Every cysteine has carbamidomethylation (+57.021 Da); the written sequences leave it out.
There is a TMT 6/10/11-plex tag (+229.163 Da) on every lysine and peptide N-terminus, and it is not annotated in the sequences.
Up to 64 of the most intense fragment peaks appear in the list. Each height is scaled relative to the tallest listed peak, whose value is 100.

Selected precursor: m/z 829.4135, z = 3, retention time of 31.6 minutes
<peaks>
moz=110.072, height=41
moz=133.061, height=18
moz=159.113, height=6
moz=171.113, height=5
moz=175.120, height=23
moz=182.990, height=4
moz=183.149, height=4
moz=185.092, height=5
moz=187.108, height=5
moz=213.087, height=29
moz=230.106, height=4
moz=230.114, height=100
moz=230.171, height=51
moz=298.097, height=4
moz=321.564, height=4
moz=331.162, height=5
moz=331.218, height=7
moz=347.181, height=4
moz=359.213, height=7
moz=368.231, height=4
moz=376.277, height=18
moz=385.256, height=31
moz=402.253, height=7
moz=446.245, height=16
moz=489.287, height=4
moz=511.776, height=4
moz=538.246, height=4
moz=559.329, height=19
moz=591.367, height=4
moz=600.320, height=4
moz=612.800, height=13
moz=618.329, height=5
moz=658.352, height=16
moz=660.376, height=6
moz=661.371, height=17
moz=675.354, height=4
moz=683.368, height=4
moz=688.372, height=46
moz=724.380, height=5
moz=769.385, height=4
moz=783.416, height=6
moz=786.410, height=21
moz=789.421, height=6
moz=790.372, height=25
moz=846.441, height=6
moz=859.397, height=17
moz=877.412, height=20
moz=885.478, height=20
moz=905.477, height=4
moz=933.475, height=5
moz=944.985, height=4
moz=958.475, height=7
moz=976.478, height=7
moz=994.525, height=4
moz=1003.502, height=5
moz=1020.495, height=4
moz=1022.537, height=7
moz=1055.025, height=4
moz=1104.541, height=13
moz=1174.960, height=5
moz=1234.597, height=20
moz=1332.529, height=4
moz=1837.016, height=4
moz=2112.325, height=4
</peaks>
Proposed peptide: TASEGDSVQLSCHVQGSEPIR
ID confidence: 99%
Modifications: only the fixed ones
Theoretical neutral mass: 2485.2070 Da
Backbone bonds with an ion: 15 of 20
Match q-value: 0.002
From protein: Titin (Ttn, A2ASS6)
Observed mass: 2485.219 Da
Peptide ends: one end was not made by the enzyme
Stretches of unproven order: L10-C12, G16-E18, P19-I20
Fragment ions: y1 175.120, y3 385.256, y6 658.352, y7 786.410, y8 885.478, y9 1022.537, y9++ 511.776, b1 331.218, b2 402.253, b3 489.287, b4 618.329, b5 675.354, b6 790.372, b7 877.412, b8 976.478, b9 1104.541, y3-NH3 368.231, y7-NH3 769.385, b4-H2O 600.320, b7-H2O 859.397, b8-H2O 958.475, imm H 110.072, tag ion 230.171

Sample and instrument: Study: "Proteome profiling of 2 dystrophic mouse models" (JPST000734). The sample was obtained from Mus musculus. The sample: strain: C57BL/6 background; material: tibialis anterior muscle; health: mixed: healthy and Duchenne muscular dystrophy models; time: 16 weeks of age; multiplexed genotypes: wild type, mdx, mdx52 (3 mice each); fraction: IEF fraction 55. The proteins had been digested by trypsin. Spectra from Q Exactive, fragmentation method HCD.